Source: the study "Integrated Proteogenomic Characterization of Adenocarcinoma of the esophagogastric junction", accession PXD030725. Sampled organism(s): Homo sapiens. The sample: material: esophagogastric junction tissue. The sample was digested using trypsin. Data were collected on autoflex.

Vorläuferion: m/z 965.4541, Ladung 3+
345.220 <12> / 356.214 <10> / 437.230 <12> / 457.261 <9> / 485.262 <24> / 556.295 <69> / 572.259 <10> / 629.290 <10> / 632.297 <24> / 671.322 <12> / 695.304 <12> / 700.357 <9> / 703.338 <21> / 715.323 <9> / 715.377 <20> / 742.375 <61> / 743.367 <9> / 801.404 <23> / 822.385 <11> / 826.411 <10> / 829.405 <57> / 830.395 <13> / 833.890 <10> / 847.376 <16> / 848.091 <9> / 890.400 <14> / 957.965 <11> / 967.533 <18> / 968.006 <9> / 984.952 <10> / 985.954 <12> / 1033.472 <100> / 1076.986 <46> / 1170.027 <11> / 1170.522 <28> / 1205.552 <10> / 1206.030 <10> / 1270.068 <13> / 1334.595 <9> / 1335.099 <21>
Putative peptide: LIEEAWSPPAEGEHSLEGEVHYSAEK, highly likely
Modifications: none
Chemical formula: C128H188N32O45
Error: -0.1 ppm
Bond coverage: 7 of 25
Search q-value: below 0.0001
Source protein: N-alpha-acetyltransferase 25, NatB auxiliary subunit (NAA25, Q14CX7)
Protein's organism: Homo sapiens
Neutral mass: 2893.340 Da
Order taken from the database: P9-K26
Assignments:
  356.214 b3
  457.261 a4
  485.262 b4
  556.295 b5
  742.375 b6
  829.405 b7
  984.952 y18++
  1033.472 y19++
  1076.986 y20++
  1170.027 y21++
  1170.522 y21++ 13C
  1205.552 y22++
  1270.068 y23++
  1334.595 y24++
  1335.099 y24++ 13C